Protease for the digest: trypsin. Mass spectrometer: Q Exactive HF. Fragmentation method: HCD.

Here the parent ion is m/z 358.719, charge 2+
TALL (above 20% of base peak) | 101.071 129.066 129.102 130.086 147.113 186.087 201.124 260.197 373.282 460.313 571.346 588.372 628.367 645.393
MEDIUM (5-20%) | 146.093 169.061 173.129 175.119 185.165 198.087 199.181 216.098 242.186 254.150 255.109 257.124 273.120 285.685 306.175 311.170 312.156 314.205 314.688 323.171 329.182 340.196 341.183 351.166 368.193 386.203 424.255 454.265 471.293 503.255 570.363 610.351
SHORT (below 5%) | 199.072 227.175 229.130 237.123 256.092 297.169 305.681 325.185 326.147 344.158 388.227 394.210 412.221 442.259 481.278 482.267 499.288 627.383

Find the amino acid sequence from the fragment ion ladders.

With a charge of 2+, the precursor at m/z 358.719 amounts to 715.423 Da as a neutral molecule.

With water plus a proton (19.018) as the starting point, the y ladder from the C-terminus reads:
y1 147.113: +128.095 = K
y2 260.197: +113.084 = L/I
y3 373.282: +113.085 = L/I
y4 460.313: +87.031 = S
y5 588.372: +128.059 = Q
y6 645.393: +57.021 = G
Interval from the last y ion to the full peptide (MH+): 71.04 = A

Starting from a proton (1.007), the b series reads from the N-terminus:
b 129.066: +128.059 = a gap (could be Q, or A + G, in either order)
b 257.124: +128.058 = Q
b 344.158: +87.034 = S
From the last b ion to the whole peptide (MH+, less water): 354.26 = a gap that this step does not resolve

Answer: the peptide is AGQSLLK, with calculated mass 715.423 Da. Note that the steps do not separate L from I.

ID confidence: very high, 99%
Marked peaks:
ion	m/z
a2	101.071
b2	129.066
y1-H2O	129.102
y1-NH3	130.086
y1	147.113
int(SL-CO)	173.129
int(GQ)	186.087
int(QS-H2O)	198.087
int(LL-CO)	199.181
int(SL)	201.124
int(QS)	216.098
int(LL)	227.175
a3	229.130
y2-H2O	242.186
int(GQS-H2O)	255.109
b3	257.124
y2	260.197
int(GQS)	273.120
y5-H2O 2+	285.685
int(QSL-H2O)	311.170
int(SLL)	314.205
y6-NH3 2+	314.688
b4-H2O	326.147
int(QSL)	329.182
b4	344.158
y3	373.282
int(GQSL)	386.203
y4	460.313
y5-H2O	570.363
y5-NH3	571.346
y5	588.372
y6-H2O	627.383
y6-NH3	628.367
y6	645.393